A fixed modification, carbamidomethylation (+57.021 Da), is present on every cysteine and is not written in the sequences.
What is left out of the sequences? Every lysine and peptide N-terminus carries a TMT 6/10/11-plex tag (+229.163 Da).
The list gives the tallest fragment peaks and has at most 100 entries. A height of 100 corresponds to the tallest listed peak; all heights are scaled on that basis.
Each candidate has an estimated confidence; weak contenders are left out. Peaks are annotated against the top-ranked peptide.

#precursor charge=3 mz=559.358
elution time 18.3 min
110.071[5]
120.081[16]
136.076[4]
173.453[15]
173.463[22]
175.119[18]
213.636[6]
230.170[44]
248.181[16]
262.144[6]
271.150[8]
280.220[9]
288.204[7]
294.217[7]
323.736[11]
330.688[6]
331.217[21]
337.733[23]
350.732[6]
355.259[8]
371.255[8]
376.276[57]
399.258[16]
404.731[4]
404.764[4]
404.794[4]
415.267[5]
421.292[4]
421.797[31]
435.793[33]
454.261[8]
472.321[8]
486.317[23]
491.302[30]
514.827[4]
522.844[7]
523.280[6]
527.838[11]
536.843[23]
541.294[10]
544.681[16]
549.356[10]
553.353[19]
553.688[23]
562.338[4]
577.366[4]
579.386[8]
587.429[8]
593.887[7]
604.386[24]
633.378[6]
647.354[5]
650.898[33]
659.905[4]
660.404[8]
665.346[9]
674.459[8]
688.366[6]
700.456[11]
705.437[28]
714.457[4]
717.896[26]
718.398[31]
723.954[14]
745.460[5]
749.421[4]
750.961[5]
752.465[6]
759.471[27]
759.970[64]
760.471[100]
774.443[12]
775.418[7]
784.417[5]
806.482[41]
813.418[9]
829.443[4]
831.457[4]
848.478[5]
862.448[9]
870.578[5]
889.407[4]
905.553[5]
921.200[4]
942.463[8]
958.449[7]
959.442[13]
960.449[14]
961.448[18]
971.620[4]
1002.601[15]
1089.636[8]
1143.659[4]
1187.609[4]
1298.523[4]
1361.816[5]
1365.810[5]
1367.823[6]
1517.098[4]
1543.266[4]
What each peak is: y1 +K 376.276; y2 +D 491.302; y3 +L 604.386; y4 +T 705.437; y5 +T 806.482; y6 +V 905.553; y7 +P 1002.601; y8 +S 1089.636; b1 +K 587.429; b1^2+ 294.217; b2 +S 674.459; b2^2+ 337.733; b4 +PV 870.578; b4^2+ 435.793; b5 +T 971.620; b5^2+ 486.317; b6^2+ +T 536.843; b8^2+ +LD 650.898; b6-H2O^2+ 527.838; p-H2O^3+ 553.353; cleaved tag 230.170; p-H2O^3+ M+1 553.688
Best hit: KSPVTTLDK, 99%
Chemical formula: C67[13C]12H137N14[15N]3O21
Calculated mass: 1675.0489 Da
Matched intensity: 36%
Bonds covered: 8 of 8
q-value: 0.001
Source protein: Sperm equatorial segment protein 1 (SPESP1, Q6UW49)
Location: 178-186
Neutral mass: 1675.052 Da

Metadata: Source species: Homo sapiens. Experimental condition: material: sperm from semen; clinical group: normal. Cleaved with trypsin. Acquisition details: instrument Orbitrap Fusion, fragmentation HCD.